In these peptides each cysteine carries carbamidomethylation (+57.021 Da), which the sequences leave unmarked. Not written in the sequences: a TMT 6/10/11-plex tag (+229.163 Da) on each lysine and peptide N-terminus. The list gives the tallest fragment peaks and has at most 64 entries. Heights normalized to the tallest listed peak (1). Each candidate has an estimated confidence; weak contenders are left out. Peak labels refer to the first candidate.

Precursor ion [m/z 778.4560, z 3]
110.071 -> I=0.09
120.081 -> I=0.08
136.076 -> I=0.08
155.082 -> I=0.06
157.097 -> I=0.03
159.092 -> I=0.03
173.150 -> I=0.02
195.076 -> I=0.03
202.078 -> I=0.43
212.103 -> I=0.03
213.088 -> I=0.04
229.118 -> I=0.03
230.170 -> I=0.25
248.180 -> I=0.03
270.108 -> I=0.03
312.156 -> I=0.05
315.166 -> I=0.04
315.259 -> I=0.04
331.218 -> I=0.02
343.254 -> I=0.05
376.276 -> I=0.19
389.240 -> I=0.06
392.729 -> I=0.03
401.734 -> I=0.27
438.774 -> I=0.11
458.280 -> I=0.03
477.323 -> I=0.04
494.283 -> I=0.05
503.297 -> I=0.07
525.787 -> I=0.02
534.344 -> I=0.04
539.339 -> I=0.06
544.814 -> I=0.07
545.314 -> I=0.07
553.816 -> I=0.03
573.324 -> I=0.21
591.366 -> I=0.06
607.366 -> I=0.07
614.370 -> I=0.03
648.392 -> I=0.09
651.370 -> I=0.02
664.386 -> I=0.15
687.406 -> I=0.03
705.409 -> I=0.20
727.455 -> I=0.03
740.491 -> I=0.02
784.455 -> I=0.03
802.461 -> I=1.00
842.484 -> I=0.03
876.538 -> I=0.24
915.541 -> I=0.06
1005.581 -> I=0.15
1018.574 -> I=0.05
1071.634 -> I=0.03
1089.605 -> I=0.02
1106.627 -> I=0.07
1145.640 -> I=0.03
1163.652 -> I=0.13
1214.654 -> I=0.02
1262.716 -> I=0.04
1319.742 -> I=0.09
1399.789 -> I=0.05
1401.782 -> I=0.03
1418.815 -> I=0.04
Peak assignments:
376.276  y1 +K
477.323  y2 +T
534.344  y3 +G
591.366  y4 +G
648.392  y5 +G
705.409  y6 +G
802.461  y7 +P
401.734  y7^2+
915.541  y8 +I
458.280  y8^2+
1071.634  y10 +GV
614.370  y12^2+ +GV
331.218  b1 +T
494.283  b2 +Y
607.366  b3 +I
664.386  b4 +G
876.538  b6 +LV
1005.581  b7 +E
1106.627  b8 +T
1163.652  b9 +G
1262.716  b10 +V
1319.742  b11 +G
1418.815  b12 +V
784.455  y7-18
392.729  y7-18^2+
1145.640  b9-18
155.082  int. PG
157.097  int. GV
212.103  int. PGG
229.118  int. VE
315.166  int. TGVG
136.076  Y immonium
230.170  whole tag
Best hit: TYIGLVETGVGVIPGGGGTK
Match confidence: 0.99
Modifications: only the fixed ones | Mass error: +2.3 ppm | Explained intensity: 66% | Bonds covered: 18 of 19 | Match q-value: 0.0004 | Residues whose order the peaks leave open: L5-V6

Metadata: Origin (species): Chryseobacterium sp. P567. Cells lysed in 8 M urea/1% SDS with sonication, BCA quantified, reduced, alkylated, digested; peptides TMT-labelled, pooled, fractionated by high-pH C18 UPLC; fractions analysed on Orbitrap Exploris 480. Sample conditions: strain: WX1; material: cells; time: 24 h; medium: doxycycline degradation medium. Enzymatic digestion was performed using trypsin. Fragmentation was carried out by HCD, with Orbitrap Exploris 480 as the instrument.